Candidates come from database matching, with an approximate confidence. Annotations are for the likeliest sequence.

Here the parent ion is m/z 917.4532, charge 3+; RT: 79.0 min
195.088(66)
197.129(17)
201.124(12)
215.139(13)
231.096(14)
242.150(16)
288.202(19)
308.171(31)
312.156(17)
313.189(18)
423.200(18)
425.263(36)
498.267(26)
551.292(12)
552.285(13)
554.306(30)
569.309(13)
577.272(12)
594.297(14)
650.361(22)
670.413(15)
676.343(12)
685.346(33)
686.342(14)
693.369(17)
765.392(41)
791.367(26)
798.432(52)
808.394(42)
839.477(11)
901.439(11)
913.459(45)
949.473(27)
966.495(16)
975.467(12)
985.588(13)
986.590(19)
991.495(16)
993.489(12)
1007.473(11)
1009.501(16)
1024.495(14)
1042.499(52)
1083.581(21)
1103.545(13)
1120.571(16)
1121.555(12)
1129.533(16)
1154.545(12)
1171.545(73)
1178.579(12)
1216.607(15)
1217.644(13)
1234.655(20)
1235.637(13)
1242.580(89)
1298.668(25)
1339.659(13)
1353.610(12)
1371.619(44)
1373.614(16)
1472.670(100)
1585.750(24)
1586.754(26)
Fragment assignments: 195.088 is b2; 808.394 is y13++; 765.392 is b7; 425.263 is y3; 308.171 is b3; 554.306 is y4; 949.473 is b9; 650.361 is b6; 288.202 is y2; 423.200 is b4; 312.156 is int. VDP; 1154.545 is b20-H2O++; 551.292 is b5; 993.489 is y16++; 901.439 is y14++
Best match: GHLDKVDPSK[Carboxymethyl]ITEAEEELM[Oxidation]EHIR
P(correct): 60%
Alternative assignments: GHLDKVDP[Oxidation]SK[Carboxymethyl]ITEAEEELMEHIR, 5%
Too few site-determining ions to place the modification firmly.

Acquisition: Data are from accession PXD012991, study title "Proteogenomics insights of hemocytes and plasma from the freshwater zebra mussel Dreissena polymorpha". The sample was obtained from Dreissena polymorpha. For digestion, trypsin was used. Tandem mass spectra were obtained on Q Exactive.